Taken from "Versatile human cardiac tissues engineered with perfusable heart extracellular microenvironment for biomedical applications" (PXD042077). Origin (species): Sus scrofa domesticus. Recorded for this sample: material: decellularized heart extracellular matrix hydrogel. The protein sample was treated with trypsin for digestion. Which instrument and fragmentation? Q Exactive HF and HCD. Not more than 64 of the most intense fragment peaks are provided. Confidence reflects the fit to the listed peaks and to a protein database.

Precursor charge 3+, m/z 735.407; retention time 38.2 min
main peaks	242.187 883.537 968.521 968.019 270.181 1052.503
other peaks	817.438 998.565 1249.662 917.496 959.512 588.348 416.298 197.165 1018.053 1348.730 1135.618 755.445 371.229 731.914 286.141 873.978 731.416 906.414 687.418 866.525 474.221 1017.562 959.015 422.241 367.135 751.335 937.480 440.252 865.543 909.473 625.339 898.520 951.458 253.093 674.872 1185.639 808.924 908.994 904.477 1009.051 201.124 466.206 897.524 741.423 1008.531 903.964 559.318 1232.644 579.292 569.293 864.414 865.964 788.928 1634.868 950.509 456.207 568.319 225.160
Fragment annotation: {"y3": 416.30, "y5": 588.35, "y6": 687.42, "y8": 883.54, "y9": 998.57, "y10": 1135.62, "y10^2+": 568.32, "y11": 1249.66, "y11^2+": 625.34, "y12": 1348.73, "y12^2+": 674.87, "y13^2+": 731.42, "y14^2+": 788.93, "y15^2+": 817.44, "y16^2+": 873.98, "y17^2+": 917.50, "y18^2+": 968.02, "y19^2+": 1017.56, "b2": 270.18, "b3": 371.23, "y11-NH3": 1232.64, "y18-H2O^2+": 959.02, "y18-NH3^2+": 959.51, "y19-NH3^2+": 1009.05, "b4-H2O": 440.25, "a2": 242.19, "int. VT": 201.12, "int. HD": 253.09, "int. IGD": 286.14, "int. NHD": 367.14, "int. VNHD": 466.21, "y13^2+ M+1": 731.91, "y18^2+ M+1": 968.52}
Matches: {"[+57.0215]-LVTSIGDIVNHDPVVGDRLK": "80%", "anything else": "20%"}
Measured neutral mass: 2203.199 Da